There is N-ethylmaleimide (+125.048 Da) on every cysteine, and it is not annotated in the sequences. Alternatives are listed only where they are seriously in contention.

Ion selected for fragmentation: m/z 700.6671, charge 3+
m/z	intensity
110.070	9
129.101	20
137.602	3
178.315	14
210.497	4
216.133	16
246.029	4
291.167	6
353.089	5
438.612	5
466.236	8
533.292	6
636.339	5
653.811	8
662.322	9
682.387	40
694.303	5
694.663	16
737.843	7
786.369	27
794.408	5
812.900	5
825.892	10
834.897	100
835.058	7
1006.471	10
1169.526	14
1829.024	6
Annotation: 291.17 [y3], 533.29 [y5], 1006.47 [y9], 1169.53 [y10], 737.84 [y13++], 786.37 [y14++], 834.90 [y15++], 794.41 [b8], 466.24 [b9++], 662.32 [b12++], 129.10 [y1-H2O], 216.13 [y2-H2O], 825.89 [y15-H2O++], 694.66 [precursor-H2O+++], 110.07 [immonium H]
Call: DTSKPPPAHYTQEDIEGSK
Match probability: 99%
PTMs: none | Theoretical neutral mass: 2098.9807 Da | Error: -0.6 ppm | Bonds covered: 9 of 18 | Protein: BY PROTMAP: gi|472588149|gb|EMS25621.1| NAD dependent oxidoreductase [Rhodosporidium toruloides NP11] gi|647395935|emb|CDR37846.1| RHTO0S03e00276g1_1 [Rhodosporidium toruloides] (FGENESH: predicted gene_8.43, A0A0K3CI78) | Protein positions: 114-132 | Taxon: Rhodotorula toruloides

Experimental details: Species in the dataset: Yarrowia lipolytica and Rhodotorula toruloides. Recorded for this sample: strain: IFO0880; material: cells; method: label-free data-dependent acquisition, Orbitrap Fusion Lumos. The protease here was trypsin. Method used for fragmentation: HCD.